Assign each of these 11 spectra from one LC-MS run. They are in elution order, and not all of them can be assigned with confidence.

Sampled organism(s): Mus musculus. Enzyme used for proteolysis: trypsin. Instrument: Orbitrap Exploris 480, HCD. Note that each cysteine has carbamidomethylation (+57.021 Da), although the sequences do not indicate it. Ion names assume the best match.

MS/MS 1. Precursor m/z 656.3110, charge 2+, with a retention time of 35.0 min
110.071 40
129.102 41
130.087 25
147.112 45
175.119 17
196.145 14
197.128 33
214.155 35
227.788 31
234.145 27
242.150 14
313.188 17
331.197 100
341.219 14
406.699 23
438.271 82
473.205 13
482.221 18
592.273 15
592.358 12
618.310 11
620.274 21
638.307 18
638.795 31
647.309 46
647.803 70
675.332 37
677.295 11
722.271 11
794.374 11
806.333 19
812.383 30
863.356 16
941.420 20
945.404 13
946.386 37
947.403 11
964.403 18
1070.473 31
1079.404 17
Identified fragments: [(110.071, "immonium H"), (129.102, "y1-H2O"), (130.087, "y1-NH3"), (147.112, "y1"), (214.155, "a2"), (234.145, "y2"), (242.150, "b2"), (313.188, "y3-H2O"), (331.197, "y3"), (406.699, "y8^2"), (482.221, "b4-H2O"), (592.273, "y11^2"), (618.310, "y6"), (620.274, "b5-NH3"), (647.309, "p-H2O^2"), (647.803, "p-NH3^2"), (675.332, "y7"), (677.295, "b6-NH3"), (794.374, "y8-H2O"), (806.333, "b7-NH3"), (812.383, "y8"), (863.356, "b8-NH3"), (941.420, "y9"), (964.403, "b9-NH3"), (1070.473, "y10")]
Best match: QLEEHGEGTPSK [99%]
Modifications: none
Theoretical neutral mass: 1310.6103 Da
Error: -2.1 ppm
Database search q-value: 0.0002

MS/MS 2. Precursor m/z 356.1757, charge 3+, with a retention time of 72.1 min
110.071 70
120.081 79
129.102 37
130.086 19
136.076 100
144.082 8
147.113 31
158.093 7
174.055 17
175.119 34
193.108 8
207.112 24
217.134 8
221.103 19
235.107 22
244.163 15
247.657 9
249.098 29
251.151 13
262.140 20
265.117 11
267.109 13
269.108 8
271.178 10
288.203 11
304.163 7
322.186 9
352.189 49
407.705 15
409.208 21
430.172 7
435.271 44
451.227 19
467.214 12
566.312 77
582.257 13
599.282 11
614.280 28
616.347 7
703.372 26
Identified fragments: [(110.071, "immonium H"), (120.081, "immonium F"), (136.076, "immonium Y"), (158.093, "y1-NH3"), (175.119, "y1"), (207.112, "a2"), (235.107, "b2"), (249.098, "int. EH-H2O"), (267.109, "int. EH"), (269.108, "int. HM"), (271.178, "y2-NH3"), (288.203, "y2"), (352.189, "y5^2"), (407.705, "y6-H2O^2"), (430.172, "int. YEH"), (435.271, "y3"), (566.312, "y4"), (703.372, "y5")]
Best match: AYEHMFLR [99%]
Modifications: none
Theoretical neutral mass: 1065.5066 Da
Error: -1.2 ppm
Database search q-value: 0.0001

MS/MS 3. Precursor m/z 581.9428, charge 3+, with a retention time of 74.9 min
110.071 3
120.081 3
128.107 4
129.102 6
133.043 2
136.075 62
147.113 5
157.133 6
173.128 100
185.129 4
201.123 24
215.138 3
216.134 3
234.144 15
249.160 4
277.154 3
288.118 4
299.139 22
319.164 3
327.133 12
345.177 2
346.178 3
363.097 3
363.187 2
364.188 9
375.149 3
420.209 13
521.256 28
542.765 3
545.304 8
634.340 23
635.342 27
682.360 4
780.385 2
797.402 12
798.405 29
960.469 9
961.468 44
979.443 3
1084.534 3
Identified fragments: [(110.071, "immonium H"), (133.043, "immonium C(cam)"), (157.133, "a2"), (185.129, "b2"), (542.765, "y9^2"), (545.304, "y5"), (682.360, "y6"), (1084.534, "y9")]
Best match: LASCDICLEHPSVSR [90%]
Modifications: only the fixed ones
Theoretical neutral mass: 1742.8080 Da
Error: -0.8 ppm
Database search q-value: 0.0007
Another precursor seems to contribute: SIYYITGESK [z=2] - y1 147.113, b2 201.123, y2 234.144, y3 363.187, b3 364.188, y4 420.209, y5 521.256, y6 634.340, y7 797.402, b7 798.405, y8 960.469

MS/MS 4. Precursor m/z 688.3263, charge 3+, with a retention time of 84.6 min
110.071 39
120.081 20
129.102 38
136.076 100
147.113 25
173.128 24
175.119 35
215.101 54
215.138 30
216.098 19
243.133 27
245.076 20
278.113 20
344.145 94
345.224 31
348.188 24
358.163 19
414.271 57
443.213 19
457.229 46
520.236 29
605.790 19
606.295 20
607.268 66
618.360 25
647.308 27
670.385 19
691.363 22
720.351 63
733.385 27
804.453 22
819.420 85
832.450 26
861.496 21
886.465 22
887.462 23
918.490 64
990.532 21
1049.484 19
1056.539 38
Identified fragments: [(110.071, "immonium H"), (136.076, "immonium Y"), (175.119, "y1"), (278.113, "b2"), (607.268, "b11-H2O^2"), (618.360, "y6"), (733.385, "y7"), (832.450, "y8"), (1056.539, "y10")]
Best match: YNESEDGLVSHVDGSVISR [90%]
Modifications: none
Theoretical neutral mass: 2061.9603 Da
Error: -1.6 ppm
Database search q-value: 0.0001

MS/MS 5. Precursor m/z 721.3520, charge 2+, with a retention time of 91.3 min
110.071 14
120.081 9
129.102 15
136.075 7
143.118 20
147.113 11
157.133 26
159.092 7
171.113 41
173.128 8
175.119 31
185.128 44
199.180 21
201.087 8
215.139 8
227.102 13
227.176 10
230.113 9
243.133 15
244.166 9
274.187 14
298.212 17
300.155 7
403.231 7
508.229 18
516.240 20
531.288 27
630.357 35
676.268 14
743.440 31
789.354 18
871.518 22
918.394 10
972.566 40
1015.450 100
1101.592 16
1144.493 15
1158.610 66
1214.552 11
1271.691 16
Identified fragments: [(157.133, "a2"), (175.119, "y1"), (185.128, "b2"), (298.212, "b3"), (508.229, "y8^2"), (516.240, "y4"), (676.268, "y5"), (789.354, "y6"), (918.394, "y7"), (1015.450, "y8"), (1144.493, "y9")]
Best match: ALLEPELCPEDR [99%]
Modifications: only the fixed ones
Theoretical neutral mass: 1440.6919 Da
Error: -1.7 ppm
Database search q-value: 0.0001
Another precursor seems to contribute: VALGETQLVQEVR [z=2] - b2 171.113, y2 274.187, y3 403.231, y4 531.288, y5 630.357, y6 743.440, y9 1101.592, y10 1158.610, y11 1271.691

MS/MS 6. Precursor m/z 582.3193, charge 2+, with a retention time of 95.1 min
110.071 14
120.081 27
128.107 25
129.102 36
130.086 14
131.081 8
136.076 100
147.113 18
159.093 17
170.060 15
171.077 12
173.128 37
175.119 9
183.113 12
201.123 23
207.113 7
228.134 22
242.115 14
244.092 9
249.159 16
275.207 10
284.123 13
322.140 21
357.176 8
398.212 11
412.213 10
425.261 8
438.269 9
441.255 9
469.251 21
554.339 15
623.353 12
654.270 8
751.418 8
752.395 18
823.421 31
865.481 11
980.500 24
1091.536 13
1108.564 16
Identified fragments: [(110.071, "immonium H"), (159.093, "immonium W"), (175.119, "y1"), (228.134, "b2"), (412.213, "y6^2"), (425.261, "y3"), (438.269, "b4"), (823.421, "y6")]
Best match: LNIPWDHIR [98%]
Modifications: none
Theoretical neutral mass: 1162.6247 Da
Error: -0.6 ppm
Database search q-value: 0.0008
Another precursor seems to contribute: VTSAYLQDIENAYKK [z=3] - y1 147.113, b2 201.123, y2 275.207, y5 623.353, y6 752.395, y7 865.481, y8 980.500, y9 1108.564

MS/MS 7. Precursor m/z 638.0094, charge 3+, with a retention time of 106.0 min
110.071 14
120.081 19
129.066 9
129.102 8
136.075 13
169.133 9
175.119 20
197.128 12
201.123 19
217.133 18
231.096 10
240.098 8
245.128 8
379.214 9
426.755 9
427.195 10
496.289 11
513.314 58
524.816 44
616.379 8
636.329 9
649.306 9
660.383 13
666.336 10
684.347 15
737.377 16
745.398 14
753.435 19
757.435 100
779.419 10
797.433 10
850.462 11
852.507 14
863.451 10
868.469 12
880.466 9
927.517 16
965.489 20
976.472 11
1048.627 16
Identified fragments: [(110.071, "immonium H"), (120.081, "immonium F"), (175.119, "y1"), (217.133, "int. PF-CO"), (231.096, "int. TE"), (245.128, "int. PF"), (496.289, "y4-NH3"), (513.314, "y4"), (660.383, "y5"), (666.336, "b6-H2O"), (684.347, "b6"), (757.435, "y6"), (779.419, "b7-H2O"), (797.433, "b7"), (868.469, "y7-NH3"), (880.466, "b8-H2O")]
Best match: QLHGFTITEQPFPLQR [90%]
Modifications: none
Theoretical neutral mass: 1911.0003 Da
Error: +3.2 ppm
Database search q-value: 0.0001
Another precursor seems to contribute: DIPVVHQLLSR [z=2] - y5 616.379, y6 753.435, y7 852.507, y9 1048.627

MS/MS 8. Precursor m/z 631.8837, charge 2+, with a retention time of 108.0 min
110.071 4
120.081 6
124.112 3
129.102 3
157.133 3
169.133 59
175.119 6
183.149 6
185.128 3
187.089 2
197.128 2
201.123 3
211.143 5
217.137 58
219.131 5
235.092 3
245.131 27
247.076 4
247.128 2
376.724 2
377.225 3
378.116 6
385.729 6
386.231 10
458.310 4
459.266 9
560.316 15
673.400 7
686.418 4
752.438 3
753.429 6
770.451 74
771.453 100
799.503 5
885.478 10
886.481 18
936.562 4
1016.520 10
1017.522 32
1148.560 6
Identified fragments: [(110.071, "immonium H"), (157.133, "a2"), (175.119, "y1"), (185.128, "b2"), (458.310, "y4"), (686.418, "y6"), (799.503, "y7"), (936.562, "y8")]
Best match: ALAAHLLDLGLR [90%]
Modifications: none
Theoretical neutral mass: 1261.7507 Da
Error: +1.7 ppm
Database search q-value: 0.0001

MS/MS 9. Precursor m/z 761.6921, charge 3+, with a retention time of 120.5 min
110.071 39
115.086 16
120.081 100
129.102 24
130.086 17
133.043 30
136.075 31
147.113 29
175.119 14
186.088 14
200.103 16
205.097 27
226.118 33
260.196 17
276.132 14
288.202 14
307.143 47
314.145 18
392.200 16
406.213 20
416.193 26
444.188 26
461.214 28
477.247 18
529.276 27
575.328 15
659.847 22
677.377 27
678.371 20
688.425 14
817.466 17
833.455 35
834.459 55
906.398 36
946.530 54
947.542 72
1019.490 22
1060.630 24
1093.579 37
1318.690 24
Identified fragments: [(120.081, "immonium F"), (129.102, "y1-H2O"), (130.086, "y1-NH3"), (133.043, "immonium C(cam)"), (147.113, "y1"), (260.196, "y2"), (659.847, "y11^2"), (688.425, "y6"), (817.466, "y7"), (1093.579, "y9"), (1318.690, "y11")]
Best match: GTCAQVCSTPQFEELESVLK [90%]
Modifications: only the fixed ones
Theoretical neutral mass: 2282.0559 Da
Error: -0.6 ppm
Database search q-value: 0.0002
Another precursor seems to contribute: FGANAILGVSLAVCK [z=2] - b2 205.097, b3 276.132, y2 307.143, y3 406.213, b5 461.214, y4 477.247, y8 833.455

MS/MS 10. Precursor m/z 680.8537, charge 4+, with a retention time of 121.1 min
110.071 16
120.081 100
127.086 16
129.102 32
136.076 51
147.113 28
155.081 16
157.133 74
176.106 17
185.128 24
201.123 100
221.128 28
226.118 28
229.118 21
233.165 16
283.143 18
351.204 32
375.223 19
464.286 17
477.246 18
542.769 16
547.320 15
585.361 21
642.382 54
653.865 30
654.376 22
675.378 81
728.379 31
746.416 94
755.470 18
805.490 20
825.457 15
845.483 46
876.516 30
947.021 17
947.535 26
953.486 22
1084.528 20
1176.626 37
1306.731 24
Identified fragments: [(110.071, "immonium H"), (129.102, "y1-H2O"), (147.113, "y1"), (201.123, "a2"), (229.118, "b2"), (375.223, "y3"), (585.361, "y5"), (642.382, "y6"), (755.470, "y7")]
Best match: DIEIIHEELQLKDEEMIGPILDK [90%]
Modifications: none
Theoretical neutral mass: 2719.3990 Da
Error: -4.9 ppm
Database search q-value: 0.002
Another precursor seems to contribute: VAMANIQPQMLVAGATSIAR [z=3] - y5 547.320, y7 675.378, b7 728.379, y8 746.416, y9 845.483, b9 953.486, b10 1084.528

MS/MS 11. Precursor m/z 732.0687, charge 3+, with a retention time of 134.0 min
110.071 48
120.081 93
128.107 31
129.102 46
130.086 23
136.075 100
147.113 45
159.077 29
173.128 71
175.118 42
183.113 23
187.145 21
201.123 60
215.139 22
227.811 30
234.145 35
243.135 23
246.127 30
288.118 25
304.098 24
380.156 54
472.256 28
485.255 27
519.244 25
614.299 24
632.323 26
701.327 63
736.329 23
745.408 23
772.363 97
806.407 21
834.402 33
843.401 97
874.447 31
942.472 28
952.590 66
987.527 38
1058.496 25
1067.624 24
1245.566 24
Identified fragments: [(110.071, "immonium H"), (175.118, "y1"), (380.156, "b4"), (806.407, "b8"), (952.590, "y9"), (1067.624, "y10")]
Best match: [-17.0265]-QNPGALLEALHDPVLALQGVR [80%] / another sequence or form [20%]
Another precursor seems to contribute: AGYTDQVVIGMDVAASEFYR [z=3] - y5 701.327, y6 772.363, b8 834.402, y7 843.401, y8 942.472